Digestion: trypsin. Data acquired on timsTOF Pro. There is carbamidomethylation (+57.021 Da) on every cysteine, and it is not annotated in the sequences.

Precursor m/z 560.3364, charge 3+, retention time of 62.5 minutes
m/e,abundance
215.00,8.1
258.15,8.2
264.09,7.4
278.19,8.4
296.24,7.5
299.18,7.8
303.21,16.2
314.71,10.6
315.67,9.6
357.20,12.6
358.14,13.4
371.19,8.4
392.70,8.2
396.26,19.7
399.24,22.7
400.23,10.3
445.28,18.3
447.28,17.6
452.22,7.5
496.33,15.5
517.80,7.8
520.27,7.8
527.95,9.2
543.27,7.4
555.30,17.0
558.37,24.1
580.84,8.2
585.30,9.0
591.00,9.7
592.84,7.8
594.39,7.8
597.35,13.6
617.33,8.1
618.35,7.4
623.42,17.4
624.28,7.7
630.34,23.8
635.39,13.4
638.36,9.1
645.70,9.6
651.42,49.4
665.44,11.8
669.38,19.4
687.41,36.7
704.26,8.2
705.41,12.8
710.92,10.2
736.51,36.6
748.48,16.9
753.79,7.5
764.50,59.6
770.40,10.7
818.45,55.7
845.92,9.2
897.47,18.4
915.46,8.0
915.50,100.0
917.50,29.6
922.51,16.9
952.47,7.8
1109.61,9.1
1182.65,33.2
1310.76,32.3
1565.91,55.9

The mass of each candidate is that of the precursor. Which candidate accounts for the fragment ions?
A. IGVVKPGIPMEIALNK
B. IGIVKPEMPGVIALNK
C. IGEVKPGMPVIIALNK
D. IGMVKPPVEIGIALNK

A

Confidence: confident
Fragment annotation: 915.50 is y8; 764.50 is b8; 1565.91 is y15; 818.45 is y7; 651.42 is b7; 687.41 is y6; 736.51 is a8; 1182.65 is y11; 1310.76 is y12; 558.37 is y5; 396.26 is internal-KPGI; 897.47 is y8-H2O; 445.28 is y4; 358.14 is internal-PME; 705.41 is y13++; 594.39 is b6